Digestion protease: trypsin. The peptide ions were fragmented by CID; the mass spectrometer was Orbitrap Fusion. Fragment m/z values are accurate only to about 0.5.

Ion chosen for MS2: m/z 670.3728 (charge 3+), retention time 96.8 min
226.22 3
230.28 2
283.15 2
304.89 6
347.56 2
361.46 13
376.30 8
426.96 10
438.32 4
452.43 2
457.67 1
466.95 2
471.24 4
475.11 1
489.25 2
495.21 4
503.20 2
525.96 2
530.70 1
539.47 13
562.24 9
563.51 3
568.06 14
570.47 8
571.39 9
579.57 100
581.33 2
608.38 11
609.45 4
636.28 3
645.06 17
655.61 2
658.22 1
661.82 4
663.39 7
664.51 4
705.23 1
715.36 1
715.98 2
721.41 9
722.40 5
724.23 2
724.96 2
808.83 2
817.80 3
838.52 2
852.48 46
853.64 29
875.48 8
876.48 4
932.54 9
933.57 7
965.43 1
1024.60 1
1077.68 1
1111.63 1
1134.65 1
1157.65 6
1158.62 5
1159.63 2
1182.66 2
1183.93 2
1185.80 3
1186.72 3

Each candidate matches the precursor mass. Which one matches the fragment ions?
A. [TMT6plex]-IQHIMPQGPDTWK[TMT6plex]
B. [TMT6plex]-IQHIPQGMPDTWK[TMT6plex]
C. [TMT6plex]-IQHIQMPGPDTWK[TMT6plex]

A
Looking at matched b and y ions, we get 25 for A, 15 for B and 19 for C.

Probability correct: 0.99
Ions assigned: 376.30 is y1 +K[TMT6plex], 562.24 is y2 +W, 663.39 is y3 +T, 875.48 is y5 +PD, 438.32 is y5 2+, 932.54 is y6 +G, 1157.65 is y8 +PQ, 579.57 is y8 2+, 645.06 is y9 2+ +M, 471.24 is b2 +[TMT6plex]-IQ, 608.38 is b3 +H, 304.89 is b3 2+, 721.41 is b4 +I, 361.46 is b4 2+, 852.48 is b5 +M, 426.96 is b5 2+, 539.47 is b7 2+ +PQ, 1134.65 is b8 +G, 568.06 is b8 2+, 570.47 is y8-H2O 2+, 609.45 is b3 isotope, 664.51 is y3 isotope, 722.40 is b4 isotope, 853.64 is b5 isotope, 876.48 is y5 isotope, 933.57 is y6 isotope